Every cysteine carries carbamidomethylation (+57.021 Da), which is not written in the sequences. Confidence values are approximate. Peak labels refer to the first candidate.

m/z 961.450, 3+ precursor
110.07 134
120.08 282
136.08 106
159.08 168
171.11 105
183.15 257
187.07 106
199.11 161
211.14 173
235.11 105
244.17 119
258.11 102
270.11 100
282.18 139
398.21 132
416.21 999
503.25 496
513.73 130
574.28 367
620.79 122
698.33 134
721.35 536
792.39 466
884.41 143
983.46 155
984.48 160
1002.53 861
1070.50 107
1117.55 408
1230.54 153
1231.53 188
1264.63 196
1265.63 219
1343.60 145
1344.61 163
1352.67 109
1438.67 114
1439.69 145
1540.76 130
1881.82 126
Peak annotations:
416.21 → y4+
503.25 → y5+
574.28 → y6+
721.35 → y7+
792.39 → y8+
1002.53 → y10+
1117.55 → y11+
1264.63 → y12+
1438.67 → y14+
187.07 → b2+
983.46 → b10+
1070.50 → b11+
1230.54 → b12+
1343.60 → b13+
398.21 → y4-H2O+
159.08 → a2+
171.11 → int(PT-CO)
183.15 → int(PL-CO)
199.11 → int(PT)
211.14 → int(PL)
235.11 → int(SF)
270.11 → int(PGD)
282.18 → int(PLA)
110.07 → imm(H)
120.08 → imm(F)
1231.53 → b12+ 13C
1265.63 → y12+ 13C
1344.61 → b13+ 13C
1439.69 → y14+ 13C
Matches:
1. DAPTSFAGHVSCITSSFDPLAFASPGDK 0.99
PTMs: only the fixed ones | Elemental formula: C127H188N32O43S | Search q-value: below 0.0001 | Source protein: Hydrolase, NUDIX family protein (TGME49_227450, S8GFM7) | Location: 520-547

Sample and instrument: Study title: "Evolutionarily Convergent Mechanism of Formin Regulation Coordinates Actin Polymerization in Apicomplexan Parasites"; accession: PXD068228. The sample comes from Toxoplasma gondii ME49. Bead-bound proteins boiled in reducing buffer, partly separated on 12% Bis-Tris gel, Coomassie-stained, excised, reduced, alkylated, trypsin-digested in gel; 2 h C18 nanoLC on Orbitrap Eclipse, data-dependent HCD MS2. The sample: strain: ME49; extract: in-gel tryptic digest. The protease here was trypsin. Note that the instrument was Orbitrap Eclipse.